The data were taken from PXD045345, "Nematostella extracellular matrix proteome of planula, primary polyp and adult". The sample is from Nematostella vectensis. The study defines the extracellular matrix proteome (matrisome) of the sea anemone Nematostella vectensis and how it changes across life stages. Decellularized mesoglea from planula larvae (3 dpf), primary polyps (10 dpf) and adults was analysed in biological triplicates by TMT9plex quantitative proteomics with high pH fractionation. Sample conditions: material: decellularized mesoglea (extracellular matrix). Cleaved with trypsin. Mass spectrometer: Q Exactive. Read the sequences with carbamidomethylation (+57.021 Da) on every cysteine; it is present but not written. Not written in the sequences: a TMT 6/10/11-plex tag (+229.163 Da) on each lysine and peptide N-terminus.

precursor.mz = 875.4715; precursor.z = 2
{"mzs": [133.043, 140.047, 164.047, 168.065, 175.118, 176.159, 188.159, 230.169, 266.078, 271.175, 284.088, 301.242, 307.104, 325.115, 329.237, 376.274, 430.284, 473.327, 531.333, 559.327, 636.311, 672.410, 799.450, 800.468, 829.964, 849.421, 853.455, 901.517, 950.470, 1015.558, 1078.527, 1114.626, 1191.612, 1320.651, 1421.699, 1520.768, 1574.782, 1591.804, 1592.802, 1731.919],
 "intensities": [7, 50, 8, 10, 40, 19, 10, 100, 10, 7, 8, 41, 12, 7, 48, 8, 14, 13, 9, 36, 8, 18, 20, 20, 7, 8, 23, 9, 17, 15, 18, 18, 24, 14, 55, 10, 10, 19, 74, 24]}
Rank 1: VTELQTNVTSCLR - 99%
Modified residues: only the fixed ones | Calculated monoisotopic mass: 1748.9294 Da | Precursor mass error: -0.5 ppm | Bond coverage: 9 of 12 | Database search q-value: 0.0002 | Species: Nematostella vectensis | Neutral mass: 1748.928 Da | Stretches of unproven order: T9-L12
Marked peaks: imm. C(cam) 133.043; y1 175.118; tag ion 230.169; y2-NH3 271.175; a1 301.242; b1 329.237; b2 430.284; a3 531.333; b3 559.327; y5 636.311; b4 672.410; b5 800.468; y7 849.421; b6 901.517; y8 950.470; b7 1015.558; y9 1078.527; b8 1114.626; y10 1191.612; y11 1320.651; y12 1421.699